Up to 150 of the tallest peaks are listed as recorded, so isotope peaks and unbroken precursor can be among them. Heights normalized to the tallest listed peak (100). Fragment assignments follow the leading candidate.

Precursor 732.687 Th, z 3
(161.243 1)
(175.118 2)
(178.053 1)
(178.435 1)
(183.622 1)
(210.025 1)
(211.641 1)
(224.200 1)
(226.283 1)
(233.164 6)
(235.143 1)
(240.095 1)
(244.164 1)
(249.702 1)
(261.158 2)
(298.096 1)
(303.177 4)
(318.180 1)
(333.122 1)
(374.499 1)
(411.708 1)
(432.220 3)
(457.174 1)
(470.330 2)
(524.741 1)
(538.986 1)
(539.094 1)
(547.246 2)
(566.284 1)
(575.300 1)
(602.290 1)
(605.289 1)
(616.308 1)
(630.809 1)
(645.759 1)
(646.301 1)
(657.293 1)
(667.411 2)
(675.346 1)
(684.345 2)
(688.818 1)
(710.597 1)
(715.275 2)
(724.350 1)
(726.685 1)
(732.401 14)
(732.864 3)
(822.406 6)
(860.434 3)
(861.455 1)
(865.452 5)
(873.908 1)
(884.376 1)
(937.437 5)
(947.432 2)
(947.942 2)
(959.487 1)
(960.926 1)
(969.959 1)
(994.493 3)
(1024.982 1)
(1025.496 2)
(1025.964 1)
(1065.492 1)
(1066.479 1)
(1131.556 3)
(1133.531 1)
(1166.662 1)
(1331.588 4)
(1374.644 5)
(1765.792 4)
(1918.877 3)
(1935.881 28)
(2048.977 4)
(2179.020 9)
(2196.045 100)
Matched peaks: y1 175.118 | y2 303.177 | y3 432.220 | y4 547.246 | y5 675.346 | y6 822.406 | y6²⁺ 411.708 | y7 937.437 | y8 1065.492 | y10 1331.588 | y13 1765.792 | y15 1935.881 | y16 2048.977 | y16²⁺ 1024.982 | b2 261.158 | b3 318.180 | b7 865.452 | b8 994.493 | b9 1131.556 | b9²⁺ 566.284 | b11 1374.644 | b15²⁺ 947.432 | y8-NH3²⁺ 524.741 | y10-H2O²⁺ 657.293 | y15-NH3 1918.877 | b14-H2O²⁺ 873.908 | a2 233.164 | p-H2O³⁺ 726.685 | p 2196.045 | b15²⁺ 13C 947.942
Best hit: FLGLYRDEHQDFKDEQR, probability 0.99
Theoretical neutral mass: 2195.0396 Da | Explained intensity: 74% | Bonds covered: 14 of 16 | Taxon: Mus musculus | Measured neutral mass: 2195.039 Da | Order not shown by the fragments: Y5-D7

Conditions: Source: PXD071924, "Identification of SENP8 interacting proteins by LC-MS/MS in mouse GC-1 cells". The sample material stems from Mus musculus. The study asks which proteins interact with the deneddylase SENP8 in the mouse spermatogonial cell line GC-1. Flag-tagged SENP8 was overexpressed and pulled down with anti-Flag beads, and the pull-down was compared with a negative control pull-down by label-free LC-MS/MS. Recorded for this sample: strain: GC-1 spermatogonial cell line; material: cell lysate; extract: anti-Flag immunoprecipitation, in-gel digest. Enzyme used for proteolysis: trypsin. The experiment used Orbitrap Fusion Lumos as its mass spectrometer. Peaks come from MaxQuant's processed lists, in which most multiply charged fragments are given as 1+.